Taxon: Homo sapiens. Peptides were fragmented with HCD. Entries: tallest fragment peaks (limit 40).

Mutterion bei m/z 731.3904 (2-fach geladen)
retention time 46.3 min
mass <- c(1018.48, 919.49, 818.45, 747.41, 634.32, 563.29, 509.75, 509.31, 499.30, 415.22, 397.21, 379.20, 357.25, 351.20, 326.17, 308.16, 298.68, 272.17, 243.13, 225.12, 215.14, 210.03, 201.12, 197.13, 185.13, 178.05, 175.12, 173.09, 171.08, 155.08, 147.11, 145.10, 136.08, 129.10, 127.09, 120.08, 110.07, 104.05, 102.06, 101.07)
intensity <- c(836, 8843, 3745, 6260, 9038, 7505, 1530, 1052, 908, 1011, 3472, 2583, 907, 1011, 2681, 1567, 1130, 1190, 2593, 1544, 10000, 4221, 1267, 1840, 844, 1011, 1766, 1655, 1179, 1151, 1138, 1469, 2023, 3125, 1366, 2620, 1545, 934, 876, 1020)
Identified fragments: y1 +K 147.11, y3 +TM 379.20, y5 +PS 563.29, y6 +A 634.32, y7 +L 747.41, y8 +A 818.45, y9 +T 919.49, y1-H2O 129.10, a2 272.17, internal TA-CO 145.10, internal TA-H2O 155.08, internal TA 173.09, internal AL 185.13, internal IT-H2O 197.13, internal IT 215.14, internal EI-H2O 225.12, internal EI 243.13, internal EITA 415.22, imm. Q 101.07, imm. E 102.06, imm. M 104.05
Ranking:
1) [+43.0058]-QKEITALAPSTMK isolated at M+1 [very likely]
Formula: C62H109N17O21S
Monoisotopic mass: 1459.7705 Da
Bond coverage: 7 of 12